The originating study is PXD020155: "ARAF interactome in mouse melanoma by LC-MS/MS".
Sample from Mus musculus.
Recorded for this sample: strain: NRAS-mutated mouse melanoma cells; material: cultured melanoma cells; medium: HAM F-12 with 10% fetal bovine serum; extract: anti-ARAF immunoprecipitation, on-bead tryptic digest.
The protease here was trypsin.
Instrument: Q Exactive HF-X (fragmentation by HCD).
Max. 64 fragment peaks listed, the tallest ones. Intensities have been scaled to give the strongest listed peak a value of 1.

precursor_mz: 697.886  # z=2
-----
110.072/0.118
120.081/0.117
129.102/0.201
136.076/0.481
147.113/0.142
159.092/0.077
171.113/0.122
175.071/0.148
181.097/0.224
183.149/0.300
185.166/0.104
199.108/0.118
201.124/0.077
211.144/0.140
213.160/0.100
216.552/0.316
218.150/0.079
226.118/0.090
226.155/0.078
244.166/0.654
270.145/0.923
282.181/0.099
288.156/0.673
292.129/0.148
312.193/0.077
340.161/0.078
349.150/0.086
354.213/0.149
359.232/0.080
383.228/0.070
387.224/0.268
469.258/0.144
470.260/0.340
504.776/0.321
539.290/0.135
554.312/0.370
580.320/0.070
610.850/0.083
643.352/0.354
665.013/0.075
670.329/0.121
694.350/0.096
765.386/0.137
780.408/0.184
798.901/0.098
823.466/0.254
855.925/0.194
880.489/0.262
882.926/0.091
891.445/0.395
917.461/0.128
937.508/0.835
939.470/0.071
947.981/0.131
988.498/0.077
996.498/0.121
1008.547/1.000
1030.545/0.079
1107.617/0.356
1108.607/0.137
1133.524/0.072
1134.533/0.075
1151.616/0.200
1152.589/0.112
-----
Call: SSIVAGGPQKPEPK
ID confidence: confident, 99%
Modified residues: none
Elemental formula: C61H103N17O20
Bond coverage: 9 of 13
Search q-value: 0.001
Protein match: Fragile X messenger ribonucleoprotein 1 (Fmr1, P35922)
Position in protein: 379-392
Taxon: Mus musculus
Fragment annotation: y1-18 129.102; y1 147.113; int. VA 171.113; b2 175.071; int. IV-28 185.166; int. SI 201.124; int. IV 213.160; int. PQ 226.118; y2-18 226.155; y2 244.166; b3-18 270.145; b3 288.156; int. GGPQ 340.161; int. PQK 354.213; b4 387.224; y9^2 469.258; y4 470.260; y10^2 504.776; y11^2 554.312; y12^2 610.850; y7 823.466; y8 880.489; y9 937.508; y10 1008.547; y11 1107.617; b12 1151.616